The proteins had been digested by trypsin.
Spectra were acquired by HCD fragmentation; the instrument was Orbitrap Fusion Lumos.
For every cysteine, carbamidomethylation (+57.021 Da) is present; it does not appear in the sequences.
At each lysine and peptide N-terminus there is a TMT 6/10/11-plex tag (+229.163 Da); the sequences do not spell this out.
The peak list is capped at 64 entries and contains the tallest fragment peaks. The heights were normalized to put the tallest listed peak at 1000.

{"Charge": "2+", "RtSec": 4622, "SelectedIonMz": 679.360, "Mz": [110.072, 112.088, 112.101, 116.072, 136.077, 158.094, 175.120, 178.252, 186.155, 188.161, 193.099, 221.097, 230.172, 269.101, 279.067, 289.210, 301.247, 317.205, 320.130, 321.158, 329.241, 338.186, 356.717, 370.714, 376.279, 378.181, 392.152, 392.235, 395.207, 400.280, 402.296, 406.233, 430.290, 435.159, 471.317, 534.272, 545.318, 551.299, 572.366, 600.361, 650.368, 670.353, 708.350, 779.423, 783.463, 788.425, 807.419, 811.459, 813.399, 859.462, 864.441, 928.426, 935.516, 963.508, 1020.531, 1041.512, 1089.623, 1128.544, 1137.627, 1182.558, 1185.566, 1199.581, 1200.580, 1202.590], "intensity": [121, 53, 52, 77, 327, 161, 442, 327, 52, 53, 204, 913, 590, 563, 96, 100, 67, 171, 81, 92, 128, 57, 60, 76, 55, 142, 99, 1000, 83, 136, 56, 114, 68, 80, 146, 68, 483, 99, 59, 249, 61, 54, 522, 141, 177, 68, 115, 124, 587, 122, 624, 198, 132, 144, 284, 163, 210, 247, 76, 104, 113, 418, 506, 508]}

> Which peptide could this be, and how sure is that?
SLDM[+31.9898]VGVGYR (0.90)

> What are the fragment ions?
175.120 -> y1 +R, 338.186 -> y2 +Y, 395.207 -> y3 +G, 551.299 -> y5 +GV, 650.368 -> y6 +V, 813.399 -> y7 +M[+31.9898], 928.426 -> y8 +D, 1041.512 -> y9 +L, 317.205 -> b1 +S, 430.290 -> b2 +L, 545.318 -> b3 +D, 708.350 -> b4 +M[+31.9898], 807.419 -> b5 +V, 864.441 -> b6 +G, 963.508 -> b7 +V, 1020.531 -> b8 +G, 158.094 -> y1-NH3, 321.158 -> y2-NH3, 378.181 -> y3-NH3, 534.272 -> y5-NH3, 289.210 -> a1, 402.296 -> a2, 779.423 -> a5, 935.516 -> a7, 670.353 -> p-H2O++, 320.130 -> internal-M[+31.9898]VG, 392.152 -> internal-LDM[+31.9898], 435.159 -> internal-DM[+31.9898]VG, 112.088 -> imm R-NH3, 136.077 -> imm Y, 230.172 -> whole tag